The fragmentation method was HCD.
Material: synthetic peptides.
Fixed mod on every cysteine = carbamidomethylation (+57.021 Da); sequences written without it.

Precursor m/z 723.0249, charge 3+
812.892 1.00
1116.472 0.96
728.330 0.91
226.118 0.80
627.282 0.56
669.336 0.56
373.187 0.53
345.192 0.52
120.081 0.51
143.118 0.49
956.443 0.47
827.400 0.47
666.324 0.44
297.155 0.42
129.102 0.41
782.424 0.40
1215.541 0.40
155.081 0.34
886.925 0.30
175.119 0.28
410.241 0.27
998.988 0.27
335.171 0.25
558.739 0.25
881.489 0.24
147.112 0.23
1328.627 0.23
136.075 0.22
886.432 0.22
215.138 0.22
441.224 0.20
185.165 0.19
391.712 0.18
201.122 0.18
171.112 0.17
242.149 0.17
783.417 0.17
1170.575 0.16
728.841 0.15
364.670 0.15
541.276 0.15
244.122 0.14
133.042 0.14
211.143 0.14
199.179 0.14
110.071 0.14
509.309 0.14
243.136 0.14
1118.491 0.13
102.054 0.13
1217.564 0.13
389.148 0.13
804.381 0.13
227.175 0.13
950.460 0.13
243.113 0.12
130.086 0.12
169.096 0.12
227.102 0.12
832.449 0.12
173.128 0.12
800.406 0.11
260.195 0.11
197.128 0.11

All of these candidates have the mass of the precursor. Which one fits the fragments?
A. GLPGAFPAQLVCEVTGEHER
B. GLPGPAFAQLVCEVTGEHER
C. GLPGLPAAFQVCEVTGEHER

The answer is A. Totals of matched b and y ions: 17 for A, 15 for B and 13 for C.

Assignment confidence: 99%
Annotated peaks: y(1) (175.12); y(3) (441.22); y(5) (627.28); y(6) (728.33); y(6) 2+ (364.67); y(7) (827.40); y(8) (956.44); y(9) (1116.47); y(9) 2+ (558.74); y(10) (1215.54); y(11) (1328.63); y(12) 2+ (728.84); y(14) 2+ (812.89); y(15) 2+ (886.43); y(17) 2+ (950.46); y(18) 2+ (998.99); y(18) 3+ (666.32); b(2) (171.11); y(14)-NH3 2+ (804.38); a(2) (143.12); int. PG (155.08); int. PA (169.10); int. VT-CO (173.13); int. VT (201.12); int. LP (211.14); int. PGA (226.12); int. QL (242.15); int. PAQ (297.16); int. LVC (373.19); int. VCE (389.15); int. PAQL (410.24); int. PAQLV (509.31); int. PGAFPA (541.28); int. PAQLVC (669.34); imm E (102.05); imm H (110.07); imm F (120.08); imm C(cam) (133.04)